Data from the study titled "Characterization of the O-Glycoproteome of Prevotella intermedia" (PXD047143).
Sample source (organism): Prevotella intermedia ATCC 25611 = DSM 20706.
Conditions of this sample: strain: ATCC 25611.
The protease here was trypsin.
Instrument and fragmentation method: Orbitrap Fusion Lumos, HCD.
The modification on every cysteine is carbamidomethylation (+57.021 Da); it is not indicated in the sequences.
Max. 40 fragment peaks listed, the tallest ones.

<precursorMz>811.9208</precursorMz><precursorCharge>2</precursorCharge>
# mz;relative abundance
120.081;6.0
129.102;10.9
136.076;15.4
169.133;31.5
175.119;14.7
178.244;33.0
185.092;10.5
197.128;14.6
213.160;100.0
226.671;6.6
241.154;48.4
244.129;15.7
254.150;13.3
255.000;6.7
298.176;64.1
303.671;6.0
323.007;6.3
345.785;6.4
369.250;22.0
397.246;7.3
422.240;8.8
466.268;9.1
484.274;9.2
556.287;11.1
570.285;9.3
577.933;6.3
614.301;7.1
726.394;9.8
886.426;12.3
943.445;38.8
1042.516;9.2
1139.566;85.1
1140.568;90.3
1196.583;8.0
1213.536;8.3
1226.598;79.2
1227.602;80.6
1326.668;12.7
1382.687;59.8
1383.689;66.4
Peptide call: (+26)-TIGVSPVGCAVFAYR
Conf.: possible, 50%
Marked peaks: 120.081 is immonium F | 136.076 is immonium Y | 169.133 is internal-PV-CO | 175.119 is y1 | 185.092 is internal-SP | 197.128 is internal-PV | 213.160 is a2 | 241.154 is b2 | 244.129 is internal-GVS | 254.150 is internal-PVG | 298.176 is b3 | 369.250 is a4 | 397.246 is b4 | 466.268 is b5-H2O | 484.274 is b5 | 556.287 is y4 | 570.285 is y10(2+) | 726.394 is y6 | 886.426 is y7 | 943.445 is y8 | 1042.516 is y9 | 1139.566 is y10 | 1140.568 is y10 iso1 | 1226.598 is y11 | 1227.602 is y11 iso1 | 1382.687 is y13 | 1383.689 is y13 iso1